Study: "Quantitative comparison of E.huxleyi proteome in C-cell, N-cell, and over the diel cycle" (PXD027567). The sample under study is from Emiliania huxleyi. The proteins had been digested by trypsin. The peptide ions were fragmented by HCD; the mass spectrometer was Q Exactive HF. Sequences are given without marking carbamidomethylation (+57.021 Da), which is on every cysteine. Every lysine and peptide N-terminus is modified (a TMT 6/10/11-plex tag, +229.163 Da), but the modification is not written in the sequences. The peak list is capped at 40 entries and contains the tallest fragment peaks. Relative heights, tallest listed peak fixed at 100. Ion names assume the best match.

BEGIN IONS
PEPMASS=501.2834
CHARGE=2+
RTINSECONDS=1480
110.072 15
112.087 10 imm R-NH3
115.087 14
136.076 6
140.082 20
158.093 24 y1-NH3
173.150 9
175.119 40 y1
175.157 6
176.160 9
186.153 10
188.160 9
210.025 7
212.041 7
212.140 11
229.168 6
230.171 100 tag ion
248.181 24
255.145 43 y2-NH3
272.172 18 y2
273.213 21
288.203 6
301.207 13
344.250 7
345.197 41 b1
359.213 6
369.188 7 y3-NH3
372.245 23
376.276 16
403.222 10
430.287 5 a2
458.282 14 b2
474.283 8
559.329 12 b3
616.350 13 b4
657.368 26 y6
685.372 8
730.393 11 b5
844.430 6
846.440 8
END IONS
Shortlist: {"DLTGNPR": 0.99}
Modifications: only the fixed ones
Calculated mass: 1000.5504 Da
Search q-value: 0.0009
Precursor neutral mass: 1000.552 Da
Order not fixed by the main ion series: none